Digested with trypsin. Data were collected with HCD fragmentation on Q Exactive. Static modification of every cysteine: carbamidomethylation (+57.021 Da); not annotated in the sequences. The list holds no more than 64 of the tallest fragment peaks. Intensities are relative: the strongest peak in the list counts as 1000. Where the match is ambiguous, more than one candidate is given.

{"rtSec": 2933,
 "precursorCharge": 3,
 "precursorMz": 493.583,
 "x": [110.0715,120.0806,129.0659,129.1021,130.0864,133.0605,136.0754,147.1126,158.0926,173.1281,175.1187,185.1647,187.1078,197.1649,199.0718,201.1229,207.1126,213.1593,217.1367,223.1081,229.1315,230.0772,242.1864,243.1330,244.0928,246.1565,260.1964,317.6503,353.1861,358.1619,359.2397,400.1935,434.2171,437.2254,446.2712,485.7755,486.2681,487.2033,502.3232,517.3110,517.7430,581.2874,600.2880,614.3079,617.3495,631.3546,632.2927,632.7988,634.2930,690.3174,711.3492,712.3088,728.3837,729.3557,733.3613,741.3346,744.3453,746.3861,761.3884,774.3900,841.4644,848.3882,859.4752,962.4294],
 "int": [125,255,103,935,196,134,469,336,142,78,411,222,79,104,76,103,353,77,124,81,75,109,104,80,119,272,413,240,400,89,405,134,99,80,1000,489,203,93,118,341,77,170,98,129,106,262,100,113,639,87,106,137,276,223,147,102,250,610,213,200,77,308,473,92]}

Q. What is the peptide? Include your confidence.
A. SFRQDVDNASLAR (99%)

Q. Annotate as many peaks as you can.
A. 120.0806 is F immonium; 158.0926 is y1-NH3; 173.1281 is int SL-CO; 175.1187 is y1; 201.1229 is int SL; 207.1126 is a2; 229.1315 is y2-NH3; 230.0772 is int DN; 244.0928 is int QD; 246.1565 is y2; 317.6503 is b5^2; 359.2397 is y3; 400.1935 is int RQD; 446.2712 is y4; 517.3110 is y5; 614.3079 is y11-NH3^2; 631.3546 is y6; 634.2930 is b5; 729.3557 is y7-NH3; 733.3613 is b6; 848.3882 is b7; 962.4294 is b8